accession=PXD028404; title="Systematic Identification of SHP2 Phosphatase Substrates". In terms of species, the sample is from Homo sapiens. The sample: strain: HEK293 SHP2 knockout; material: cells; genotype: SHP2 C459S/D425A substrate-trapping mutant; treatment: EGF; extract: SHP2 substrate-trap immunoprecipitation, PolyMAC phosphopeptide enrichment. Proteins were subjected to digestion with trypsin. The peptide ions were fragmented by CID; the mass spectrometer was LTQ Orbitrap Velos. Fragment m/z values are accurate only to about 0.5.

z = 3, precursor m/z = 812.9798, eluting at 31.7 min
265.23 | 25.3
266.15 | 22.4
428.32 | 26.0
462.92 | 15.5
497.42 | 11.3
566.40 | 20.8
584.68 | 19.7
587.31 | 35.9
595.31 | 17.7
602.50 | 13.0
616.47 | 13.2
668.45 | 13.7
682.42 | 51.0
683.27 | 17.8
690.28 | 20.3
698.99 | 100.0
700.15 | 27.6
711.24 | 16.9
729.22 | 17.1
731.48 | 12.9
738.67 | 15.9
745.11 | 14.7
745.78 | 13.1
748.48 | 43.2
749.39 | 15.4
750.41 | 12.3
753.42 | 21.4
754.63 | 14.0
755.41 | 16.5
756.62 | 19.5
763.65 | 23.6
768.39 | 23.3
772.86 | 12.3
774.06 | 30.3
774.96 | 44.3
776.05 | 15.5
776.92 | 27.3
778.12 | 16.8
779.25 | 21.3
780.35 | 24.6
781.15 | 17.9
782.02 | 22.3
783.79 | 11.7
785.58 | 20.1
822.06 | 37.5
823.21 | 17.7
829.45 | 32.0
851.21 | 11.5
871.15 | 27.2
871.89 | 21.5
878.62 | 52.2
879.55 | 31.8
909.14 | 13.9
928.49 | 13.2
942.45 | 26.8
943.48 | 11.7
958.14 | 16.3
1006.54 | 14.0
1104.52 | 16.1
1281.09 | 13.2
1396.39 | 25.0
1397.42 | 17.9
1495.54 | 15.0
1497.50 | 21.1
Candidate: APYTC[+58.0055]GGDS[+79.9663]DQYVLM[+15.9949]SS[+79.9663]PVGR (prob. 65%) / APYTC[+58.0055]GGDSDQY[+79.9663]VLM[+15.9949]SS[+79.9663]PVGR (prob. 10%) / APYT[+79.9663]C[+58.0055]GGDSDQYVLM[+15.9949]SS[+79.9663]PVGR (prob. 5%)
Too few site-determining ions to place the modification firmly.
Source protein: Insulin receptor substrate 2 (IRS2, Q9Y4H2)
Annotated peaks (first sequence):
y4	428.32
y5-H3PO4	497.42
y5	595.31
y6	682.42
y6 13C	683.27
b12++	698.99
y7-H3PO4	731.48
b13++	748.48
precursor-H3PO4+++	780.35
y7	829.45
b15++	878.62
y8	942.45
b12	1396.39
b12 13C	1397.42
b13	1495.54